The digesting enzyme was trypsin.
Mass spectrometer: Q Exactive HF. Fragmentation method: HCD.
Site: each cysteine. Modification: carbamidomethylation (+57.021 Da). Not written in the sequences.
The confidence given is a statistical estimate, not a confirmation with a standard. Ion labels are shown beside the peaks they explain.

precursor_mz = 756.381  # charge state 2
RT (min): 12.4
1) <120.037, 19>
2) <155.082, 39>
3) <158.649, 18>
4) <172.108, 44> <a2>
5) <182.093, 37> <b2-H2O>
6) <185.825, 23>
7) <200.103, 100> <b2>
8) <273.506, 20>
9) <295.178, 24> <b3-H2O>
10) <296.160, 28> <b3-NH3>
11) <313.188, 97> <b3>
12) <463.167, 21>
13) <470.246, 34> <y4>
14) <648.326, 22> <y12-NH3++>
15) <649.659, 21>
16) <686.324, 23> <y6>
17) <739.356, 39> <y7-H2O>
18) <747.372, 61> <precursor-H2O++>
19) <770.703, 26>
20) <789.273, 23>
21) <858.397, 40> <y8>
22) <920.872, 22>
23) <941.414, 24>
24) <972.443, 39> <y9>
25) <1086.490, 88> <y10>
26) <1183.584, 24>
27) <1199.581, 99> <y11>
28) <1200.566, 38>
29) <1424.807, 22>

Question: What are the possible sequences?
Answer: QAILNNTASEHSAR
Estimated probability: 0.99

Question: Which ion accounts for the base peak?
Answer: The peak at m/z 200.103 is b2: the first 2 residues (QA), charge 1+.

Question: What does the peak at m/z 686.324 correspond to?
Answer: The peak at m/z 686.324 is assigned to y6, which represents the last 6 residues (SEHSAR), charge 1+.